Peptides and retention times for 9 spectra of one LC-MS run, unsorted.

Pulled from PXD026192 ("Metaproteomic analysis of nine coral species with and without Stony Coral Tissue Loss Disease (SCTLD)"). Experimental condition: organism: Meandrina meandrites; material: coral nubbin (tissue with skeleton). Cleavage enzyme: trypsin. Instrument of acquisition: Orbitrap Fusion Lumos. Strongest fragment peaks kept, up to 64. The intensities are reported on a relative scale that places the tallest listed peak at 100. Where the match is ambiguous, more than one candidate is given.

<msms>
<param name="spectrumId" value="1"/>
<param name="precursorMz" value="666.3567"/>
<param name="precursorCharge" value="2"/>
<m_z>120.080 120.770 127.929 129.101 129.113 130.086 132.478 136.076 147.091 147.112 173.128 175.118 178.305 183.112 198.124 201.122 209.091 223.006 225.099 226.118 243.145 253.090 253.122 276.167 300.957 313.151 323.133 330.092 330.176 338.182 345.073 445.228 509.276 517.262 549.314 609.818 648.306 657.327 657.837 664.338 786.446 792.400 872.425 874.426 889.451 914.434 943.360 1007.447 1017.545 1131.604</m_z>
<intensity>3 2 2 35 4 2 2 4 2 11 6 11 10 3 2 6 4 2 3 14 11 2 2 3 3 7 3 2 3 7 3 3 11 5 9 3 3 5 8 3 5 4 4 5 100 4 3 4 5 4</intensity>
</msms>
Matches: {"LSNKPQDFQVR": "99%"}
Assignments:
* 175.118 = y1
* 549.314 = y4
* 664.338 = y5
* 792.400 = y6
* 889.451 = y7
* 445.228 = y7++
* 1017.545 = y8
* 509.276 = y8++
* 609.818 = y10++
* 201.122 = b2
* 872.425 = y7-NH3
* 183.112 = b2-H2O
* 173.128 = a2
* 657.837 = prec-NH3++
* 198.124 = internal PQ-CO
* 226.118 = internal PQ
* 243.145 = internal NK
* 330.176 = internal SNK
* 120.080 = imm F
* 129.113 = imm R
Elution time: 25.9 minutes

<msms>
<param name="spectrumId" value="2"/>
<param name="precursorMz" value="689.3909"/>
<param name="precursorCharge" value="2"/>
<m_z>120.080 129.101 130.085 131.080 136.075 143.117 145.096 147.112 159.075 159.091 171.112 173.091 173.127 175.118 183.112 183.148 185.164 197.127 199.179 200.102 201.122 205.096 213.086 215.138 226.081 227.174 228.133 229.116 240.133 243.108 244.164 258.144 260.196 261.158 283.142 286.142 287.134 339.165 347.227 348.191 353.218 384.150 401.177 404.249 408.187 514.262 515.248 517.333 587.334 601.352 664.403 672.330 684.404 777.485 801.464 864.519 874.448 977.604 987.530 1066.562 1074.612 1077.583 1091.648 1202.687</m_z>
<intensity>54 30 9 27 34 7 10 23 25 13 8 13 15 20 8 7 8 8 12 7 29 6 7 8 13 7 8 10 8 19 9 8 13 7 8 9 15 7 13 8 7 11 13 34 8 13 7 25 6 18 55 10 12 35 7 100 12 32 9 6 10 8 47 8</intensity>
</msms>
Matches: {"SAQNLSIFLGSLK": "99%"}
Assignments:
* 147.112 = y1
* 260.196 = y2
* 347.227 = y3
* 404.249 = y4
* 517.333 = y5
* 664.403 = y6
* 777.485 = y7
* 864.519 = y8
* 977.604 = y9
* 1091.648 = y10
* 159.075 = b2
* 287.134 = b3
* 401.177 = b4
* 514.262 = b5
* 129.101 = y1-H2O
* 130.085 = y1-NH3
* 1074.612 = y10-NH3
* 1202.687 = y11-NH3
* 601.352 = y11-H2O++
* 384.150 = b4-NH3
* 131.080 = a2
* 143.117 = internal LG-CO
* 171.112 = internal LG
* 173.127 = internal LS-CO
* 183.112 = internal LS-H2O
* 200.102 = internal AQ
* 201.122 = internal LS
* 228.133 = internal NL
* 240.133 = internal LGS-H2O
* 243.108 = internal QN
* 258.144 = internal LGS
* 261.158 = internal IF
* 348.191 = internal SIF
* 120.080 = imm F
Elution time: 55.5 minutes

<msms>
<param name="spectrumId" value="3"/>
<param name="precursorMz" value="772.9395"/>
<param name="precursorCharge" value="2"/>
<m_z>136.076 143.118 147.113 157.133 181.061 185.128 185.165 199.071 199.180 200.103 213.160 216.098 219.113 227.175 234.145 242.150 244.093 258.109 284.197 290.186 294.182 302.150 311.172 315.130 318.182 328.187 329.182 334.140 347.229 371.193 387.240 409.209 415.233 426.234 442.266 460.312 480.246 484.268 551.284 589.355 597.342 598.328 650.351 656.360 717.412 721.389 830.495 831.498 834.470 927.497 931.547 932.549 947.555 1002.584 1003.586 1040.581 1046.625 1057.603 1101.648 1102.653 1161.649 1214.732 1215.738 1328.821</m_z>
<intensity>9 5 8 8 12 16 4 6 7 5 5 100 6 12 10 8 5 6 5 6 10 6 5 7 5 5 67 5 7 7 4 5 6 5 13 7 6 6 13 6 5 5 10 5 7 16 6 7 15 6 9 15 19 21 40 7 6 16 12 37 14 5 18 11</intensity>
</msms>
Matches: {"IAAQDVLLAVAADFK": "99%"}
Assignments:
* 147.113 = y1
* 294.182 = y2
* 409.209 = y3
* 480.246 = y4
* 551.284 = y5
* 650.351 = y6
* 721.389 = y7
* 834.470 = y8
* 947.555 = y9
* 1046.625 = y10
* 1161.649 = y11
* 185.128 = b2
* 598.328 = b6
* 157.133 = a2
* 242.150 = internal AVA
* 258.109 = internal AAD
* 284.197 = internal LAV
* 315.130 = internal AQD
* 328.187 = internal DVL
* 334.140 = internal ADF
Apparently also in the isolation window: SQLLVATLQELLSK, charge 2, m/z 771.96; its peaks: b2 216.098, y2 234.145, b3 329.182, y3 347.229, b4 442.266, y4 460.312, y5 589.355, y6 717.412, y7 830.495, y8 931.547, y9 1002.584, y10 1101.648, y11 1214.732
Elution time: 69.2 minutes

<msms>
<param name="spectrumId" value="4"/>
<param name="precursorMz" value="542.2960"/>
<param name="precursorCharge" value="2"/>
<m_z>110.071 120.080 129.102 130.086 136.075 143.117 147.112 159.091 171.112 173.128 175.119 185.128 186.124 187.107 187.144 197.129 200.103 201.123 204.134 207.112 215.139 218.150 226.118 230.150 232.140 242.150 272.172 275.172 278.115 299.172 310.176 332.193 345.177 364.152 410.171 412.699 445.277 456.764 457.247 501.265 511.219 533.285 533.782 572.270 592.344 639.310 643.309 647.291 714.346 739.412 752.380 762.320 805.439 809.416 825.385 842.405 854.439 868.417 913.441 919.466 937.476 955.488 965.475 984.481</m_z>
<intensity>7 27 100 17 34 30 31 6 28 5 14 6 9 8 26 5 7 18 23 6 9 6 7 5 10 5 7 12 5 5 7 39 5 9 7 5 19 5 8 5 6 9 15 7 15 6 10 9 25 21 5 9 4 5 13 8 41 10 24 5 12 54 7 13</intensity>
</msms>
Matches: {"KTDFFIGAGK": "99%"}
Assignments:
* 147.112 = y1
* 204.134 = y2
* 275.172 = y3
* 332.193 = y4
* 445.277 = y5
* 592.344 = y6
* 739.412 = y7
* 854.439 = y8
* 955.488 = y9
* 230.150 = b2
* 345.177 = b3
* 639.310 = b5
* 809.416 = b7
* 937.476 = b9
* 129.102 = y1-H2O
* 130.086 = y1-NH3
* 186.124 = y2-H2O
* 187.107 = y2-NH3
* 919.466 = b9-H2O
* 533.285 = prec-H2O++
* 533.782 = prec-NH3++
* 242.150 = internal IGA
* 299.172 = internal IGAG
* 364.152 = internal TDF
* 410.171 = internal DFF
* 511.219 = internal TDFF
* 120.080 = imm F
Elution time: 31.5 minutes

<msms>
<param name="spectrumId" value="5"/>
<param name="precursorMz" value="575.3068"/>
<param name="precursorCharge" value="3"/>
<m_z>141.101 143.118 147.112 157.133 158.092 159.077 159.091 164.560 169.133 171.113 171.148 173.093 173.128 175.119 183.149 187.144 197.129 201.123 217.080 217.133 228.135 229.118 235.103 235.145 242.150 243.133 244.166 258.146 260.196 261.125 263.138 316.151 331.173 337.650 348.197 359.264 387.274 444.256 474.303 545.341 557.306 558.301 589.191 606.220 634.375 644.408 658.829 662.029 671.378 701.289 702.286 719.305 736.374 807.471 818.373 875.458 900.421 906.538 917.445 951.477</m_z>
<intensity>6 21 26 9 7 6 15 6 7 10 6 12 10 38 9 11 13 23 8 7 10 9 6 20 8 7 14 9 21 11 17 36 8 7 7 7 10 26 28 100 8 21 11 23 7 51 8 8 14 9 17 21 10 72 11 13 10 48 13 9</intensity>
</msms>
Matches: {"TNDQM(ox)LVVYVASLVR": "99%"}
Assignments:
* 175.119 = y1
* 387.274 = y3
* 474.303 = y4
* 545.341 = y5
* 644.408 = y6
* 807.471 = y7
* 906.538 = y8
* 606.220 = b5
* 719.305 = b6
* 818.373 = b7
* 917.445 = b8
* 158.092 = y1-NH3
* 589.191 = b5-NH3
* 701.289 = b6-H2O
* 702.286 = b6-NH3
* 900.421 = b8-NH3
* 143.118 = internal VA-CO
* 159.077 = internal AS
* 171.113 = internal VA
* 173.128 = internal SL-CO
* 201.123 = internal SL
* 235.145 = internal VY-CO
* 258.146 = internal VAS
* 261.125 = internal M(ox)L
* 263.138 = internal VY
Elution time: 64.2 minutes

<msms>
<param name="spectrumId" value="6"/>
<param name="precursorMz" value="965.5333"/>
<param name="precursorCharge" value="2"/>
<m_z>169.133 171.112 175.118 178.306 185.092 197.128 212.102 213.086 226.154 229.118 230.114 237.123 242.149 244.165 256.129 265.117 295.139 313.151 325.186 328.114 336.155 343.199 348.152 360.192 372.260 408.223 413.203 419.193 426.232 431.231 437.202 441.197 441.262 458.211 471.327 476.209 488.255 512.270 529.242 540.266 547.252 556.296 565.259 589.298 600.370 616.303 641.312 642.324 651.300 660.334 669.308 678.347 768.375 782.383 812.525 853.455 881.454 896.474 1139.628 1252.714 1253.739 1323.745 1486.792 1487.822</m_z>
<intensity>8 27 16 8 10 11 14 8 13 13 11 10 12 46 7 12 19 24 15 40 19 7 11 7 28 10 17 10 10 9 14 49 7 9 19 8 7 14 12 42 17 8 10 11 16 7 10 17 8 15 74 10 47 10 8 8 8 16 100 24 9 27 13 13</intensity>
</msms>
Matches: {"IGATTYALPDDLVEVKPK": "99%"}
Assignments:
* 244.165 = y2
* 372.260 = y3
* 471.327 = y4
* 600.370 = y5
* 812.525 = y7
* 1139.628 = y10
* 1252.714 = y11
* 1323.745 = y12
* 171.112 = b2
* 242.149 = b3
* 343.199 = b4
* 678.347 = b7
* 226.154 = y2-H2O
* 325.186 = b4-H2O
* 426.232 = b5-H2O
* 589.298 = b6-H2O
* 660.334 = b7-H2O
* 212.102 = internal GAT-H2O
* 230.114 = internal GAT
* 328.114 = internal PDD
* 336.155 = internal TYA
* 437.202 = internal ATTY
* 441.197 = internal LPDD
* 540.266 = internal PDDLV
* 669.308 = internal PDDLVE
Elution time: 47.1 minutes

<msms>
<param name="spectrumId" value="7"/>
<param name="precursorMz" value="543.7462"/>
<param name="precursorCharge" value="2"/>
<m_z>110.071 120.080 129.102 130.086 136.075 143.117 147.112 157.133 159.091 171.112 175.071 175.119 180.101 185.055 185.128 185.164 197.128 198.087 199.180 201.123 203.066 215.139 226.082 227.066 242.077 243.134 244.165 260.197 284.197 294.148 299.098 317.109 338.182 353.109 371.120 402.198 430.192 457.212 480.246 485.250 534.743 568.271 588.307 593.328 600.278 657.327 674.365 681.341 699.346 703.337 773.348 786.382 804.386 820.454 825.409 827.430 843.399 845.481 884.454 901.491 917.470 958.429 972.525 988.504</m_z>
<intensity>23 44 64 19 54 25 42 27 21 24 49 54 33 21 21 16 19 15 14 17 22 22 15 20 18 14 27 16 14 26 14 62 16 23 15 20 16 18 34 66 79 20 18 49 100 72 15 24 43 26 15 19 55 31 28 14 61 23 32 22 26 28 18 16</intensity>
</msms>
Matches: {"QDGSVDFYR": "99%"}
Assignments:
* 175.119 = y1
* 338.182 = y2
* 485.250 = y3
* 600.278 = y4
* 699.346 = y5
* 786.382 = y6
* 843.399 = y7
* 958.429 = y8
* 681.341 = y5-H2O
* 226.082 = b2-H2O
* 227.066 = b2-NH3
* 371.120 = b4-NH3
* 534.743 = prec-H2O++
* 120.080 = imm F
* 136.075 = imm Y
Elution time: 32.6 minutes

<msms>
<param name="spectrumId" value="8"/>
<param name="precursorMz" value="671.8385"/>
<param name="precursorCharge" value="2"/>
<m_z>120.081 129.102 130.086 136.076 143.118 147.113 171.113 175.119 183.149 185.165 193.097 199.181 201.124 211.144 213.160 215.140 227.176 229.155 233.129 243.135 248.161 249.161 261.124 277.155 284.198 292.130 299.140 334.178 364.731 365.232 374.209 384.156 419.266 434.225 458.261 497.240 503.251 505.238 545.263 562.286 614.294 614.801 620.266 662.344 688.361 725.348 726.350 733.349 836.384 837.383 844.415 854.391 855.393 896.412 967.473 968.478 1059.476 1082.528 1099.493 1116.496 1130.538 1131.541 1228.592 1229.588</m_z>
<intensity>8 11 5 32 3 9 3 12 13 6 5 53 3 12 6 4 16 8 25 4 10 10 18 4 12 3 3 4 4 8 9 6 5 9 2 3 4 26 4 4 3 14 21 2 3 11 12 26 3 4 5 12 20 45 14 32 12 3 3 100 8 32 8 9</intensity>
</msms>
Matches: {"LIGYYIDSNER": "99%"}
Assignments:
* 175.119 = y1
* 505.238 = y4
* 620.266 = y5
* 733.349 = y6
* 896.412 = y7
* 1059.476 = y8
* 1116.496 = y9
* 1229.588 = y10
* 227.176 = b2
* 284.198 = b3
* 199.181 = a2
* 143.118 = internal IG-CO
* 171.113 = internal IG
* 249.161 = internal YI-CO
* 277.155 = internal YI
* 334.178 = internal IGY
* 384.156 = internal GYY
* 497.240 = internal IGYY
* 136.076 = imm Y
Apparently also in the isolation window: LPYIEYQGETK, charge 2, m/z 670.84; its peaks: y1 147.113, b2 211.144, y2 248.161, b3 374.209, y4 434.225, y5 562.286, y6 725.348, y7 854.391, y8 967.473, y9 1130.538
Elution time: 40.6 minutes

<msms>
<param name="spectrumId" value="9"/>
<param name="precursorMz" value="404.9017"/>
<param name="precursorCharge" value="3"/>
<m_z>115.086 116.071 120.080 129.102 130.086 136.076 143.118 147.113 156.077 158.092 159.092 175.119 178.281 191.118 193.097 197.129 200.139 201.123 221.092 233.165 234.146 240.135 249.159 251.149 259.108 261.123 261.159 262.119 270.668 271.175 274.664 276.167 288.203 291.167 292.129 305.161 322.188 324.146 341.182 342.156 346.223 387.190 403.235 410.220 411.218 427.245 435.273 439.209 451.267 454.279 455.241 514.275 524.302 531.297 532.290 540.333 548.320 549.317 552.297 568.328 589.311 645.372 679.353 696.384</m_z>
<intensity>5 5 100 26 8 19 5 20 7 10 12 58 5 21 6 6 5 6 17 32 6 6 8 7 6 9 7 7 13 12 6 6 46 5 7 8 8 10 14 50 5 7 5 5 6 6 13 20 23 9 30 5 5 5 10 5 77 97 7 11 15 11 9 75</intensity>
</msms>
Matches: {"GFHLLPPYLR": "99%"}
Assignments:
* 175.119 = y1
* 288.203 = y2
* 451.267 = y3
* 548.320 = y4
* 274.664 = y4++
* 645.372 = y5
* 342.156 = b3
* 455.241 = b4
* 568.328 = b5
* 158.092 = y1-NH3
* 271.175 = y2-NH3
* 531.297 = y4-NH3
* 324.146 = b3-H2O
* 427.245 = a4
* 540.333 = a5
* 251.149 = internal HL
* 261.123 = internal PY
* 120.080 = imm F
* 136.076 = imm Y
Elution time: 47.6 minutes